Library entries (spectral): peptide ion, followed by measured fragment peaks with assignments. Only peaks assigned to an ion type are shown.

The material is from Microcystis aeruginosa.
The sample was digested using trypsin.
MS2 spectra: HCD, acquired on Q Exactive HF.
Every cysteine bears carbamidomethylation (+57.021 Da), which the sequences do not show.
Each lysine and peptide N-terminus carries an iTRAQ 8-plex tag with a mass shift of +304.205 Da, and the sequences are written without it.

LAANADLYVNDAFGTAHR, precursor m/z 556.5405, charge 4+
mass=110.071, height=202 [imm(H)];
mass=136.075, height=999 [imm(Y)];
mass=158.091, height=90 [y1-NH3];
mass=175.118, height=298 [y1];
mass=186.086, height=217 [int(AN)];
mass=201.122, height=157 [int(DL-CO)];
mass=229.117, height=91 [int(DL)];
mass=230.075, height=108 [int(ND)];
mass=235.143, height=271 [int(YV-CO)];
mass=249.158, height=112 [int(LY-CO)];
mass=263.135, height=63 [int(YV)];
mass=277.152, height=63 [int(LY)];
mass=301.113, height=145 [int(NAD)];
mass=312.175, height=66 [y2];
mass=329.142, height=67 [int(VND)];
mass=383.211, height=83 [y3];
mass=390.295, height=98 [a1];
mass=418.291, height=606 [b1];
mass=484.261, height=62 [y4];
mass=489.328, height=396 [b2];
mass=541.281, height=248 [y5];
mass=560.366, height=160 [b3];
mass=674.413, height=140 [b4];
mass=688.350, height=212 [y6];
mass=759.384, height=196 [y7];
mass=860.466, height=85 [b6];
mass=874.407, height=89 [y8];
mass=988.448, height=181 [y9];
mass=1087.514, height=82 [y10]
Conf.: confident